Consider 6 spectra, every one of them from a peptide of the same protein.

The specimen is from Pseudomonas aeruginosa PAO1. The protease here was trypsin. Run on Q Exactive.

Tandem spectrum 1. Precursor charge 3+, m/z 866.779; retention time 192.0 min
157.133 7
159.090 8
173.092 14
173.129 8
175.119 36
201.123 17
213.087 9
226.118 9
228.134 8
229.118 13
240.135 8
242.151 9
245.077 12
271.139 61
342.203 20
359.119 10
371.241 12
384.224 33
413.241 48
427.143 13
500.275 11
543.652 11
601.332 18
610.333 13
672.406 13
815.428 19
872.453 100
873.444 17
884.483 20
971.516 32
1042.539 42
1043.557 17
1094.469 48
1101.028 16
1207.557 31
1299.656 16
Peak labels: 872.453 -> y8, 271.139 -> b3, 1042.539 -> y10, 175.119 -> y1, 384.224 -> b4, 971.516 -> y9, 815.428 -> y7, 601.332 -> y5, 873.444 -> y17++, 201.123 -> int SL, 1299.656 -> b12, 371.241 -> y3, 500.275 -> y4, 226.118 -> int PQ, 242.151 -> int QL, 173.129 -> int SL-CO, 228.134 -> int AVG
Proposed sequence: AAQLPQPFDSMIGSLAVGDVTEPVR
Confidence: very high, 99%

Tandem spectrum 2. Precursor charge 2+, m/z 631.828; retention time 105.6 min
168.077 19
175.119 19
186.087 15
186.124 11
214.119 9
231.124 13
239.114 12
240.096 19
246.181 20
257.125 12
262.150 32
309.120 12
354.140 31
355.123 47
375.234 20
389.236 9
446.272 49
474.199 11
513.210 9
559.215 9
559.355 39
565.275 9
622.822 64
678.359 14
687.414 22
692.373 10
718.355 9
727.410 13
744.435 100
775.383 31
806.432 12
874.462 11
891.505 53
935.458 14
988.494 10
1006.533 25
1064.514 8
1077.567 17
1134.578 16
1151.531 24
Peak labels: 744.435 -> y7, 622.822 -> prec-H2O++, 891.505 -> y8, 446.272 -> y4, 355.123 -> b4-NH3, 559.355 -> y5, 262.150 -> y2, 354.140 -> b4-H2O, 1006.533 -> y9, 687.414 -> y6, 375.234 -> y3, 168.077 -> b2-H2O, 175.119 -> y1, 240.096 -> b3-NH3, 1077.567 -> y10, 1134.578 -> y11, 186.087 -> b2, 727.410 -> y7-NH3, 257.125 -> b3, 239.114 -> b3-H2O, 559.215 -> b6-NH3
Proposed sequence: QGADFGQLAISR
Confidence: very high, 99%
Probably mixed in: ISEEQLENFR/2 at m/z 632.81, with 565.275 -> y4, 678.359 -> y5, 935.458 -> y7, 1151.531 -> y9

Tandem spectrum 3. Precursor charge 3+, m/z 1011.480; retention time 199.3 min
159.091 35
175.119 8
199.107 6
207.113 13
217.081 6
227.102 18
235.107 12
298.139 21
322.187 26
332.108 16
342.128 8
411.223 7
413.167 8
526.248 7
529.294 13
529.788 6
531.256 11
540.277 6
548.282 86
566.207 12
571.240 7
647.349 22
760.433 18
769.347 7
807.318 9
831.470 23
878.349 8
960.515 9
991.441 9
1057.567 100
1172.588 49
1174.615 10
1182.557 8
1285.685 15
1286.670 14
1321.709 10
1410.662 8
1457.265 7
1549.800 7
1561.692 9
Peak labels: 1057.567 -> y9, 548.282 -> y4, 1172.588 -> y10, 159.091 -> imm(W), 322.187 -> y2, 831.470 -> y7, 647.349 -> y5, 298.139 -> int PEA, 227.102 -> int PE, 760.433 -> y6, 332.108 -> int SED, 1285.685 -> y11, 207.113 -> a2, 235.107 -> b2, 566.207 -> b5, 531.256 -> y4-NH3, 960.515 -> y8, 991.441 -> b10, 807.318 -> b8, 413.167 -> int DPEA, 878.349 -> b9, 342.128 -> int EDP, 175.119 -> y1, 411.223 -> int PEAL, 199.107 -> int PE-CO, 217.081 -> int SE, 540.277 -> int PGSALN
Proposed sequence: SFSEDPGSALNGGDLNWIDPEALVPEFR
Confidence: very high, 99%

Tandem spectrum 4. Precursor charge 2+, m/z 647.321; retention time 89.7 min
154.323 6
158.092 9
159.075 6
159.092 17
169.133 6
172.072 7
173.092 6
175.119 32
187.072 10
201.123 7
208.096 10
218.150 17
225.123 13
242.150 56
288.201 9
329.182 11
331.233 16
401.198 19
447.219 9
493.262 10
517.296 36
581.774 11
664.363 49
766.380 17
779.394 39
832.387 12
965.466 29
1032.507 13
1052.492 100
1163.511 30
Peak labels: 1052.492 -> y10, 242.150 -> b2, 664.363 -> y6, 779.394 -> y7, 517.296 -> y5, 1163.511 -> y11-NH3, 965.466 -> y9, 218.150 -> y2, 331.233 -> y3, 225.123 -> b2-NH3, 329.182 -> b3, 581.774 -> y11-H2O++, 187.072 -> int GE, 201.123 -> y2-NH3, 159.075 -> int GE-CO
Proposed sequence: IQSGEDFGELAK
Confidence: very high, 99%

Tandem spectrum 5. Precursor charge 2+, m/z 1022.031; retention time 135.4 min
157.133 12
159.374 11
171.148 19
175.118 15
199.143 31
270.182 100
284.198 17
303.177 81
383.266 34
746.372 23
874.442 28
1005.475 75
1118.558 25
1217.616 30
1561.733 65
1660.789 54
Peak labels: 270.182 -> b3, 303.177 -> y2, 1005.475 -> y8, 1561.733 -> y13, 1660.789 -> y14, 383.266 -> b4, 199.143 -> b2, 1217.616 -> y10, 874.442 -> y7, 1118.558 -> y9, 746.372 -> y6, 171.148 -> a2, 284.198 -> int VAI, 175.118 -> y1
Proposed sequence: VVAIVDNDVIMQSQLDQR
Confidence: very high, 99%

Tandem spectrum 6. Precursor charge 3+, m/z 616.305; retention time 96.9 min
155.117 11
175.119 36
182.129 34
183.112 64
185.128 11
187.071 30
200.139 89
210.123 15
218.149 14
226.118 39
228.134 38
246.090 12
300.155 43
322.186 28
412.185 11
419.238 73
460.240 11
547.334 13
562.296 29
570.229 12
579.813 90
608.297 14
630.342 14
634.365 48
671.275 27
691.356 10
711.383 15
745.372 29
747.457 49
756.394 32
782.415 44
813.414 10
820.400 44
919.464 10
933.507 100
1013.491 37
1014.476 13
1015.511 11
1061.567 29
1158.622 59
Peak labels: 933.507 -> y8, 579.813 -> y10++, 200.139 -> a2, 419.238 -> y3, 1158.622 -> y10, 747.457 -> y6, 634.365 -> y5, 300.155 -> int GEL, 226.118 -> int PQ, 228.134 -> b2, 175.119 -> y1, 187.071 -> int GE, 1061.567 -> y9, 322.186 -> y2, 671.275 -> b6-H2O, 210.123 -> y3++, 630.342 -> y11++, 547.334 -> y4, 570.229 -> b5-H2O, 246.090 -> int MN
Proposed sequence: QVMNDTPQGELSKPFR
Confidence: high, 90%

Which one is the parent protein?
Chaperone SurA (surA, Q9I5U3).

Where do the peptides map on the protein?
VVAIVDNDVIMQSQLDQR (20-37), QGADFGQLAISR (200-211), AAQLPQPFDSMIGSLAVGDVTEPVR (228-252), IQSGEDFGELAK (305-316), SFSEDPGSALNGGDLNWIDPEALVPEFR (317-344), QVMNDTPQGELSKPFR (345-360).

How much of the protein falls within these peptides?
111 of the 417 residues, or 27%.